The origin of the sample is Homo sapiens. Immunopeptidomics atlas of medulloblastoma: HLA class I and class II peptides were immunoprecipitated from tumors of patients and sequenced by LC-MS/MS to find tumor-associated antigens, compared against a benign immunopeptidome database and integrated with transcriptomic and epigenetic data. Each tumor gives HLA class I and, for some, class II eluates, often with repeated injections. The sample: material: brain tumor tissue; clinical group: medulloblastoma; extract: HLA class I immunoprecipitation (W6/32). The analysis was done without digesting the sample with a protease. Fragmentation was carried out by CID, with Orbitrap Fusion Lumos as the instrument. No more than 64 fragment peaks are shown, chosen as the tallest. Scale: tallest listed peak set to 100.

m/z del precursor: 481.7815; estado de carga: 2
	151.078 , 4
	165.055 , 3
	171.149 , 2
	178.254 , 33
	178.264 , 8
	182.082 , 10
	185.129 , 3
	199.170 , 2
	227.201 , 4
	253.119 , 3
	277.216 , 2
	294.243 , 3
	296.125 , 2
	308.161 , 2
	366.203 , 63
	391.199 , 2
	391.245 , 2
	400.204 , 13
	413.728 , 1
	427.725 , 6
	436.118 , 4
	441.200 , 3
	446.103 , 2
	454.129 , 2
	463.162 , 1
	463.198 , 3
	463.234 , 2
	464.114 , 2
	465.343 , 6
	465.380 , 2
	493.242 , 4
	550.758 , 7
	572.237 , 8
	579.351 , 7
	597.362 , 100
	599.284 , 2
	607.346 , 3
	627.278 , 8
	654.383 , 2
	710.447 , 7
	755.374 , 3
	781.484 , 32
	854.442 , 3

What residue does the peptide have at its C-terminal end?
Tyrosine (Y)

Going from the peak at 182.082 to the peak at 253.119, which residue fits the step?
The interval measures 71.037 and matches alanine (A), residue mass 71.037.

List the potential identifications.
EIIAGILAY
How sure: very strong
Also possible: none

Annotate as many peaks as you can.
y1: 182.08
int IA: 185.13
y2: 253.12
y3: 366.20
b6-H2O: 579.35
b6: 597.36
y6: 607.35
b7: 710.45
b8: 781.48

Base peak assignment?
The ion b6 accounts for m/z 597.362: the first 6 residues (EIIAGI), charge 1+.

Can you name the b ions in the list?
b6, b7 and b8.